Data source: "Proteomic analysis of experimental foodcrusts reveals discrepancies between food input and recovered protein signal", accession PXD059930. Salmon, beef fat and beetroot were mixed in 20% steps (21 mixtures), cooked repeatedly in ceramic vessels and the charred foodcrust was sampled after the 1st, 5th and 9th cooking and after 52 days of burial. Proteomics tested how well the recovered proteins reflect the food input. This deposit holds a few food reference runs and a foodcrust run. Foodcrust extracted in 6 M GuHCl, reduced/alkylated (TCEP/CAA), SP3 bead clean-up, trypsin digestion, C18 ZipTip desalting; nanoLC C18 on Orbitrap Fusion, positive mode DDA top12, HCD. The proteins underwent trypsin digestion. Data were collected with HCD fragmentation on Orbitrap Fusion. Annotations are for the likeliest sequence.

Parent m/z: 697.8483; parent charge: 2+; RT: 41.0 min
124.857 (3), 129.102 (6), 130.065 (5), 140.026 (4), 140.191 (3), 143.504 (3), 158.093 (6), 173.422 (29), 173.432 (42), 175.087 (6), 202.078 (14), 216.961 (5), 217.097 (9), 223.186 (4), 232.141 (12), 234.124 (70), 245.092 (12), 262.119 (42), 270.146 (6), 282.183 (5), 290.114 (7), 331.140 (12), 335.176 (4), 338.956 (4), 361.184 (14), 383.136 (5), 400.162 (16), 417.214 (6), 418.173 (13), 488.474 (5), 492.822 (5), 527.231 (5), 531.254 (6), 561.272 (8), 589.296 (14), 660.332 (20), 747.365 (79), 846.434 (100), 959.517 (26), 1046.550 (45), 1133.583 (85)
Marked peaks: 232.141 y2, 361.184 y3, 589.296 y5, 660.332 y6, 747.365 y7, 846.434 y8, 959.517 y9, 1046.550 y10, 1133.583 y11, 262.119 b2, 158.093 y1-NH3, 245.092 b2-NH3, 331.140 b3-H2O, 418.173 b4-H2O, 531.254 b5-H2O, 234.124 a2
Top candidate: NFSSIVSAVEEGR
Match confidence: confident, 99%
Modified residues: none | Chemical formula: C59H95N17O22 | Monoisotopic mass: 1393.6838 Da | Mass error: -1.2 ppm | Cleavages seen: 9 of 12 | Protein: Calcium-transporting ATPase (atp2a1l, A0A1S3NFL1) | Position in protein: 737-749 | Cleavage: one end was not made by the enzyme | Stretches of unproven order: N1-F2, V9-E10, G12-R13